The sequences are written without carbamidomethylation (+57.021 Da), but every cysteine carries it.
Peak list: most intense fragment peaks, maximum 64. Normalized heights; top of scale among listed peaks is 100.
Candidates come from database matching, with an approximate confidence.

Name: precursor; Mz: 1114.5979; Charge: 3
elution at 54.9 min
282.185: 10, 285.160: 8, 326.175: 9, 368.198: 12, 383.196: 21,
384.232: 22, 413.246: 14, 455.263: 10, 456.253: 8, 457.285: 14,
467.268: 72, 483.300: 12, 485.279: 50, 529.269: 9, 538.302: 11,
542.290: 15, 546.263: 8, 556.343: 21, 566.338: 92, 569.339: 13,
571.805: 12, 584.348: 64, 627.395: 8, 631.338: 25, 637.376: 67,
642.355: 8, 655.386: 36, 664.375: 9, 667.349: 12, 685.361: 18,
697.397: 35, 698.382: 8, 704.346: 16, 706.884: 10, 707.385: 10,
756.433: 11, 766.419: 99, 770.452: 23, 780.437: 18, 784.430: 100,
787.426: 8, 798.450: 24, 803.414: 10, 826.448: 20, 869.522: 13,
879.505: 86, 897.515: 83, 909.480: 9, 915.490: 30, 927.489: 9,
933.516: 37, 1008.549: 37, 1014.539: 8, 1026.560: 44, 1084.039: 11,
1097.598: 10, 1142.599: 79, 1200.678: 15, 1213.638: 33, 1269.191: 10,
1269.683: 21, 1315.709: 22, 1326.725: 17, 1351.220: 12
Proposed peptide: KLTEQGIYPAVDPLASSSSALAPEIVGAEHYK
Confidence: high, 90%
Modified residues: none | Molecular formula: C150H237N37O49 | Calculated mass: 3340.7191 Da | Cleavages seen: 10 of 31 | Organism: Carnobacterium divergens | Residues whose order the peaks leave open: K1-I7, P9-V11, L14-A20, P23-I25, G27-K32
Annotated peaks: 1142.599 y(10), 933.516 b(8), 1213.638 y(11), 770.452 b(7), 1315.709 b(12), 1326.725 y(12), 704.346 y(6), 1200.678 b(11), 571.805 y(10)++, 707.385 b(13)++ M+1, 706.884 b(13)++, 803.414 y(7)

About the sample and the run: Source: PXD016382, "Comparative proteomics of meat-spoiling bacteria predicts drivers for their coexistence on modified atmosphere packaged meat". Experimental condition: material: bacterial cells; medium: meat simulation medium; time: exponential growth phase. For digestion, trypsin was used. Measured on Q Exactive HF-X (HCD).